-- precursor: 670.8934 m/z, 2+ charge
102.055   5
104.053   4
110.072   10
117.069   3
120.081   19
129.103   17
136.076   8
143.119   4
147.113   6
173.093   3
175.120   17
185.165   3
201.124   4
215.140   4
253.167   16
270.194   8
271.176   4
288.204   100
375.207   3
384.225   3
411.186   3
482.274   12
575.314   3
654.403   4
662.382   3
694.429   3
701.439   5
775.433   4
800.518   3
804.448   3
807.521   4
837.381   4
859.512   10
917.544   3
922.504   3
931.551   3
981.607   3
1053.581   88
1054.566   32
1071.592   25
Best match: LRPDLVLMDIR
Assignment confidence: 0.99
Also possible: -
PTMs: none
Elemental formula: C59H105N17O16S
Monoisotopic mass: 1339.7646 Da
Error: +5.7 ppm
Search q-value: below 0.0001
Source protein: Sensory/regulatory protein RpfC (DVU_0681, Q72E97)
Position in protein: 47-57
Species: Nitratidesulfovibrio vulgaris
Precursor neutral mass: 1339.772 Da
Stretches of unproven order: L1-R2, P3-D4, L5-V6, M8-D9
Labelled peaks:
104.053 immonium M
175.120 y1
253.167 b2-NH3
270.194 b2
271.176 y2-NH3
288.204 y2
482.274 b4
662.382 prec-NH3^2
694.429 b6
807.521 b7
859.512 y7
1053.581 b9
1054.566 y9-NH3
1071.592 y9

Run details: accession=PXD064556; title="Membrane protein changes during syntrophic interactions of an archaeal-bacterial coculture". The study covers Nitratidesulfovibrio vulgaris str. Hildenborough and Methanococcus maripaludis S2. Sample conditions: material: whole cells; medium: CCMA medium, anaerobic, 37 °C; time: stationary phase. The peptides come from proteins digested with trypsin. Data were collected with HCD fragmentation on Orbitrap Exploris 480.